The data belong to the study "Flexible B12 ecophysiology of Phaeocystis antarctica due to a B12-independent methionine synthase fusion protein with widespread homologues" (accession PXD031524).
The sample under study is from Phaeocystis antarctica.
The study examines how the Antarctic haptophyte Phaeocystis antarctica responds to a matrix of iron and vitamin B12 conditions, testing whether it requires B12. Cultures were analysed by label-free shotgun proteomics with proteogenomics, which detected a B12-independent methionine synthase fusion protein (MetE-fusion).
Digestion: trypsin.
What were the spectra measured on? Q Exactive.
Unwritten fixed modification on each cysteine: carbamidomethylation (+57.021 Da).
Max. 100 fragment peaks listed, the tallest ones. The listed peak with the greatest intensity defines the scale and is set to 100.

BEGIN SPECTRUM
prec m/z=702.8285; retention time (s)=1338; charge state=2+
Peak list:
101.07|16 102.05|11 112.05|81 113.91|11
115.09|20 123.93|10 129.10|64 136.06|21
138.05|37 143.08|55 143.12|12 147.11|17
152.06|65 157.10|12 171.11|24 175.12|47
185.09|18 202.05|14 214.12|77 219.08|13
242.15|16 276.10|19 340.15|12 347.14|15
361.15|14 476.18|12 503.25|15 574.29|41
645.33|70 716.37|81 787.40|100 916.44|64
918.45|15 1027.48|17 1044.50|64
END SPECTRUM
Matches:
1) AAAM(ox)QEAAAAAQER (prob. 0.99)
Modified residues: oxidation on M4 | Calculated monoisotopic mass: 1403.6463 Da | Mass error: -2.8 ppm | Explained intensity: 64% | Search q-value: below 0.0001 | Species: Phaeocystis antarctica | Observed mass: 1403.642 Da | Residues the ladder does not order: A11-E13
Fragment matches: 101.07: Q immonium; 102.05: E immonium; 115.09: a2; 143.08: b2; 175.12: y1; 214.12: b3; 219.08: internal AM(ox); 276.10: internal M(ox)Q; 347.14: internal AM(ox)Q; 361.15: b4; 476.18: internal AM(ox)QE; 503.25: y4; 574.29: y5; 645.33: y6; 716.37: y7; 787.40: y8; 916.44: y9; 1027.48: y10-NH3; 1044.50: y10